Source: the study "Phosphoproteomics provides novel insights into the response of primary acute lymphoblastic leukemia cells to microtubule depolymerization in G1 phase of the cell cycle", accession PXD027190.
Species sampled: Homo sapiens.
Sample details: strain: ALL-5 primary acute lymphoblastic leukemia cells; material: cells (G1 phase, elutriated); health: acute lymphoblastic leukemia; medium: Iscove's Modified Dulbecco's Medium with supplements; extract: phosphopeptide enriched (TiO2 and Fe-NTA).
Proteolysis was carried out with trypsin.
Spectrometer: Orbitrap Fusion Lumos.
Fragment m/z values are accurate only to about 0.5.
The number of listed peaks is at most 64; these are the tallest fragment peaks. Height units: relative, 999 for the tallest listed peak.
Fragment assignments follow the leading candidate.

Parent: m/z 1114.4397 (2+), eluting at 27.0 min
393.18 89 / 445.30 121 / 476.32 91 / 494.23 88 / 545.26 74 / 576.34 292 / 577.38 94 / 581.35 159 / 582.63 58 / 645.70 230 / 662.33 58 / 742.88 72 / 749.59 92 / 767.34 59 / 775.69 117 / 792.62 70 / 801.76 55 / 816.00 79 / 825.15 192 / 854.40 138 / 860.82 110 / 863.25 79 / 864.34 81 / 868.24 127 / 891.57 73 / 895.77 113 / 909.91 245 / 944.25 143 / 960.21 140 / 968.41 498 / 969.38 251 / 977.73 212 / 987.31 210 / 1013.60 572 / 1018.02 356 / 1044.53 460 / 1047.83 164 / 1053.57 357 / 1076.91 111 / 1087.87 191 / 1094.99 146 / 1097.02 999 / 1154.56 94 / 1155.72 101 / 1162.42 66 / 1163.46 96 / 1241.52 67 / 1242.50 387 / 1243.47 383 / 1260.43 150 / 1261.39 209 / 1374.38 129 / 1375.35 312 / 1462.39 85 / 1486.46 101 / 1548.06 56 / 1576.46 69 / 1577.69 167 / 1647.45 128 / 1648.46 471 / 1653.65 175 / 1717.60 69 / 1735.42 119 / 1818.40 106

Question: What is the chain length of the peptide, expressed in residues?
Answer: A total of 19 residues.

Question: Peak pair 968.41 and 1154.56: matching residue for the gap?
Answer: It works out to 186.15, which fits tryptophan (W) (residue mass 186.08).

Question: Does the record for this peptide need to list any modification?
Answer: Yes, the following: a TMT 6/10/11-plex tag on the N-terminus, phosphorylation on S5 and oxidation on M7.

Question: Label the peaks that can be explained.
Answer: y4 = 393.18; b3 = 445.30; y5-H2O = 476.32; y5 = 494.23; b4 = 576.34; b4 13C = 577.38; y6 = 581.35; y8 = 767.34; y9 = 854.40; y10 = 968.41; b7 = 987.31; y11 = 1154.56; b9-H3PO4 = 1162.42; y12 = 1241.52; b9-H2O = 1242.50; b9 = 1260.43; b10 = 1374.38; b12 = 1576.46; b13 = 1647.45; b14-NH3 = 1717.60

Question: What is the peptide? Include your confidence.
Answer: [+229.1629]-SGAMS[+79.9663]PM[+15.9949]SWNSDASTSEAS
Confidence: 0.98
Could also be: nothing close

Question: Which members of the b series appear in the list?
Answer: b3, b4, b7, b9, b10, b12 and b13.

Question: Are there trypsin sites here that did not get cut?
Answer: It has none.